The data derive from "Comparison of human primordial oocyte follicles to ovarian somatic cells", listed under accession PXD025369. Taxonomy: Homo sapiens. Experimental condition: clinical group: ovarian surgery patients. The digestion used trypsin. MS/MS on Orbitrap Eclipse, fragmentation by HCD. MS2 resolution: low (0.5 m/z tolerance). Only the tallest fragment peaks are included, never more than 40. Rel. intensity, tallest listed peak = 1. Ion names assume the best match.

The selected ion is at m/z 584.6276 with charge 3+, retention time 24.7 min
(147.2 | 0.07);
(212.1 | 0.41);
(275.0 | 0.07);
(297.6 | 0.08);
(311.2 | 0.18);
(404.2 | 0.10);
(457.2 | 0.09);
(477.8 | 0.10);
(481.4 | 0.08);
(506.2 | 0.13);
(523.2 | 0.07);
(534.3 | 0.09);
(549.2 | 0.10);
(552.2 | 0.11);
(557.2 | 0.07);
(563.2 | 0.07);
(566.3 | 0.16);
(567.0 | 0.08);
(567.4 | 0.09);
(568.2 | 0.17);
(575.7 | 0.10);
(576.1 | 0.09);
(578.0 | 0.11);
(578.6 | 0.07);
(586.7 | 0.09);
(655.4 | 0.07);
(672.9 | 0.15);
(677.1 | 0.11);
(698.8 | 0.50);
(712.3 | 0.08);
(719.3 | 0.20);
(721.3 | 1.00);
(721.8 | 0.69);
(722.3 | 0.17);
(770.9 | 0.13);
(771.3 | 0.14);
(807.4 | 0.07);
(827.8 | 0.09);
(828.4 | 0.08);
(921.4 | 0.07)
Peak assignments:
- 719.3: y6
- 457.2: y8++ +PP
- 586.7: y11++ +STA
- 672.9: y13++ +TA
- 721.3: y14++ +P
- 771.3: y15++ +V
- 827.8: y16++ +N
- 212.1: b2 +PN
- 311.2: b3 +V
- 534.3: y10-H2O++
- 578.0: y11-H2O++
- 563.2: b6-NH3
Sequences that fit:
* PNVPTASTAPPADSRDR - probable
Mods: none
Error: +0.7 ppm
Intensity explained: 41%
Cleavages seen: 7 of 16
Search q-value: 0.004
Organism: Homo sapiens
Observed mass: 1750.861 Da